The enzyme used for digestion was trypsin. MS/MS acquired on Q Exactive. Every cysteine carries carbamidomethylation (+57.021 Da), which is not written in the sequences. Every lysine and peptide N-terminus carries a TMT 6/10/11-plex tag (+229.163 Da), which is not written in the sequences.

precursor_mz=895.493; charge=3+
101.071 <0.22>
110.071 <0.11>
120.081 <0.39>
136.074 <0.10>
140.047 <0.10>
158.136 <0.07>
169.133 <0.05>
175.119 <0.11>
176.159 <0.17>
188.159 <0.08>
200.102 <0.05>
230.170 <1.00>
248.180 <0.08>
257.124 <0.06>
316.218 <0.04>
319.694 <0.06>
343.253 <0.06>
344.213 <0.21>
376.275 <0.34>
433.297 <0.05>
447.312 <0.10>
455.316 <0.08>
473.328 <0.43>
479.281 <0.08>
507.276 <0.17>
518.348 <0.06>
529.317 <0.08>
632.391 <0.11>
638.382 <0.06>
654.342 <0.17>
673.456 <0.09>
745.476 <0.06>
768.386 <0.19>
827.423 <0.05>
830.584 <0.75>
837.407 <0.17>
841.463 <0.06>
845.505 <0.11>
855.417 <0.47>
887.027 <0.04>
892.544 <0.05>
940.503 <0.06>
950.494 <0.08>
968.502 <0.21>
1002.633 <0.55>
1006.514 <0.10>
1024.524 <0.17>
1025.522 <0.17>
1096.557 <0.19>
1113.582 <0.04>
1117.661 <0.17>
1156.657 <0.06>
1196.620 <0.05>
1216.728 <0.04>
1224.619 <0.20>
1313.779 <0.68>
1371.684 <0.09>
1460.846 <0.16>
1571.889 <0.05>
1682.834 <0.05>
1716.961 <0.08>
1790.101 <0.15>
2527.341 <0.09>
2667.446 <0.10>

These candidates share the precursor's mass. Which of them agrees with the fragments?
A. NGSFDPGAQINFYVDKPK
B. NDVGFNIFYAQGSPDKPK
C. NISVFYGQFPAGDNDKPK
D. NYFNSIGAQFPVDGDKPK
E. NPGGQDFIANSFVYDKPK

Result: D, NYFNSIGAQFPVDGDKPK. Matched fragment ions of the b and y series: 4 for A, 4 for B, 4 for C, 20 for D and 4 for E.

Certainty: confident
Annotation: {"y1": 376.275, "y2": 473.328, "y3": 830.584, "y5": 1002.633, "y6": 1117.661, "y7": 1216.728, "y8": 1313.779, "y9": 1460.846, "y12": 1716.961, "b1": 344.213, "b2": 507.276, "b3": 654.342, "b4": 768.386, "b5": 855.417, "b6": 968.502, "b7": 1025.522, "b8": 1096.557, "b9": 1224.619, "b10": 1371.684, "b13": 1682.834, "y2-H2O": 455.316, "y10-NH3": 1571.889, "b5-H2O": 837.407, "b6-H2O": 950.494, "a1": 316.218, "a2": 479.281, "a5": 827.423, "a6": 940.503, "a9": 1196.620, "internal AQ": 200.102, "internal GAQ": 257.124, "internal PVDGDK": 841.463, "imm(Q)": 101.071, "imm(F)": 120.081, "imm(Y)": 136.074, "tag ion": 230.170}